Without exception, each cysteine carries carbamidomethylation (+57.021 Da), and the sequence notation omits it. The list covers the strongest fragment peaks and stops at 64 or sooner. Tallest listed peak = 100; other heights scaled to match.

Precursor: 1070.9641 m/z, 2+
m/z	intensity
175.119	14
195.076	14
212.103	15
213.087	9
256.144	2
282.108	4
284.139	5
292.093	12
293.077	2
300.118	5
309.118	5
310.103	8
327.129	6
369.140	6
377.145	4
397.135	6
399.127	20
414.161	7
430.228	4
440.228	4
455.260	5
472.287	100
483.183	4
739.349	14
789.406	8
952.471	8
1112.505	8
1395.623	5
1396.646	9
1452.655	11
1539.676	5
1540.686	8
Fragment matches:
y1	175.119
y4	472.287
y7	789.406
y8	952.471
y9	1112.505
y11	1395.623
y12	1452.655
y13	1539.676
b2	212.103
b3	327.129
b4	414.161
y4-NH3	455.260
b2-NH3	195.076
b3-H2O	309.118
b3-NH3	310.103
b4-NH3	397.135
b5-H2O	483.183
int PD	213.087
int PW-CO	256.144
int PDS-H2O	282.108
int PW	284.139
int PDS	300.118
y13 M+1	1540.686
Sequence: NPDSSTSGPWCYTTDPTVR 0.99
Formula: C90H133N25O34S
Precursor mass error: -1.4 ppm
Backbone bonds with an ion: 11 of 18
From protein: Prothrombin (F2, P18292)
Position in protein: 160-178
Organism: Rattus norvegicus
Observed mass: 2139.914 Da

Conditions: Biological source: Rattus norvegicus. Sample conditions: method: nanoLC-MS/MS, data-dependent acquisition, label-free. The proteins were cleaved with trypsin.